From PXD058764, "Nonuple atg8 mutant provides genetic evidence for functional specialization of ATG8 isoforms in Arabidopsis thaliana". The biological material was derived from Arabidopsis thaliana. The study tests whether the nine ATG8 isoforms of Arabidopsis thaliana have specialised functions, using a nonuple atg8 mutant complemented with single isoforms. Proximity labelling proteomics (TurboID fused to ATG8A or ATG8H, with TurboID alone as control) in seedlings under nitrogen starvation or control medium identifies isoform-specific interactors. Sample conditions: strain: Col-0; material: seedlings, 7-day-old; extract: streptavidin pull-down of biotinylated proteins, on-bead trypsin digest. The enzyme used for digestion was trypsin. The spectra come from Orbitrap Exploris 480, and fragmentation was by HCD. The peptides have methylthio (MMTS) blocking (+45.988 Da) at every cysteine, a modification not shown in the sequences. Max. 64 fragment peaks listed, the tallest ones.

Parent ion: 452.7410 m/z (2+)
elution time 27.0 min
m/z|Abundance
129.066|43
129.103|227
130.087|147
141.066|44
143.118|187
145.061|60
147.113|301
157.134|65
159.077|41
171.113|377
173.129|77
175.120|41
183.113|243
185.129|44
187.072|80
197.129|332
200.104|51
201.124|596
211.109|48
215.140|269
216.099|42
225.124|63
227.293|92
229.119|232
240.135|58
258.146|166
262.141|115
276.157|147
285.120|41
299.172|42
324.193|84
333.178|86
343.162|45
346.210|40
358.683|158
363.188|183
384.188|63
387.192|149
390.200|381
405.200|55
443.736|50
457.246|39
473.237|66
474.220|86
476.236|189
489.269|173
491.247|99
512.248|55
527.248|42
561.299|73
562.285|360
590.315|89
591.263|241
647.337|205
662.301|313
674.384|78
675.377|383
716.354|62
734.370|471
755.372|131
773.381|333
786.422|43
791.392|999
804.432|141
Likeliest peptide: LGSGTVGADK, 99%
Modifications: none
Theoretical neutral mass: 903.4662 Da
Precursor mass error: +1.4 ppm
Explained intensity: 58%
Cleavages seen: 9 of 9
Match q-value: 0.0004
Neutral mass: 903.467 Da
Residues whose order the peaks leave open: none
Peak annotations:
129.066 int(GA)
129.103 y1-H2O
130.087 y1-NH3
141.066 int(GT-H2O)
143.118 a2
145.061 int(GS)
147.113 y1
159.077 int(GT)
171.113 b2
173.129 int(TV-CO)
183.113 int(TV-H2O)
187.072 int(AD)
201.124 int(TV)
240.135 b3-H2O
258.146 b3
262.141 y2
333.178 y3
343.162 int(VGAD)
358.683 y8-H2O 2+
387.192 y9-H2O 2+
390.200 y4
443.736 p-H2O 2+
489.269 y5
590.315 y6
647.337 y7
716.354 y8-H2O
734.370 y8
773.381 y9-H2O
791.392 y9